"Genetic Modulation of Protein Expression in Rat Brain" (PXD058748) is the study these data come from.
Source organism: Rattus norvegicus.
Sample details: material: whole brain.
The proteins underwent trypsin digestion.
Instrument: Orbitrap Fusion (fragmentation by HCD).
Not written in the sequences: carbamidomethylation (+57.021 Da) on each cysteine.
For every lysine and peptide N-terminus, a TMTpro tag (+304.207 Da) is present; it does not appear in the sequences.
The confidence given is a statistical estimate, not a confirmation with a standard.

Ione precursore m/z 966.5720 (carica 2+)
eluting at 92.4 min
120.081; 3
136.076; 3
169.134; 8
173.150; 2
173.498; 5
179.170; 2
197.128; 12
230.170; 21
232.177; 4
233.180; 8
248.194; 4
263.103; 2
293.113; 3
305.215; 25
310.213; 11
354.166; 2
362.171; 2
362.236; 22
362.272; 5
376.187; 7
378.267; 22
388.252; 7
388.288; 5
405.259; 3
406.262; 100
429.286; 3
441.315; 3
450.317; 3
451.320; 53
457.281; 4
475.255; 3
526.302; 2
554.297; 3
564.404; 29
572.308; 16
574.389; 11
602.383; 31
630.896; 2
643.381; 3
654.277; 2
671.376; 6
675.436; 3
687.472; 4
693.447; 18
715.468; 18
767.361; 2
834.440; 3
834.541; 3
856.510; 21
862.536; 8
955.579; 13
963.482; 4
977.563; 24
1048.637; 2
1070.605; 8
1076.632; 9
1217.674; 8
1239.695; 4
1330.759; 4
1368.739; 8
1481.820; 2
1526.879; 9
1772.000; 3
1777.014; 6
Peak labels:
| m/z | ion |
|---|---|
| 451.32 | y1 |
| 564.40 | y2 |
| 693.45 | y3 |
| 856.51 | y4 |
| 955.58 | y5 |
| 1070.61 | y6 |
| 1217.67 | y7 |
| 1330.76 | y8 |
| 1526.88 | y10 |
| 406.26 | b1 |
| 602.38 | b3 |
| 715.47 | b4 |
| 862.54 | b5 |
| 977.56 | b6 |
| 1076.63 | b7 |
| 1239.70 | b8 |
| 1368.74 | b9 |
| 1481.82 | b10 |
| 675.44 | y3-H2O |
| 378.27 | a1 |
| 574.39 | a3 |
| 687.47 | a4 |
| 834.54 | a5 |
| 1048.64 | a7 |
| 169.13 | int PV-CO |
| 197.13 | int PV |
| 263.10 | int FD |
| 293.11 | int YE |
| 310.21 | int PVL |
| 362.17 | int FDV |
| 376.19 | int LFD |
| 457.28 | int PVLF |
| 475.26 | int VLFD |
| 572.31 | int PVLFD |
| 671.38 | int PVLFDV |
| 120.08 | imm(F) |
| 136.08 | imm(Y) |
| 305.22 | tag ion |
Sequence: TPVLFDVYEIK 99%
PTMs: only the fixed ones
Chemical formula: C80[13C]14H148N14[15N]4O24
Calculated monoisotopic mass: 1931.1265 Da
Intensity explained: 80%
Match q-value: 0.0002
Measured neutral mass: 1931.129 Da
Stretches of unproven order: P2-V3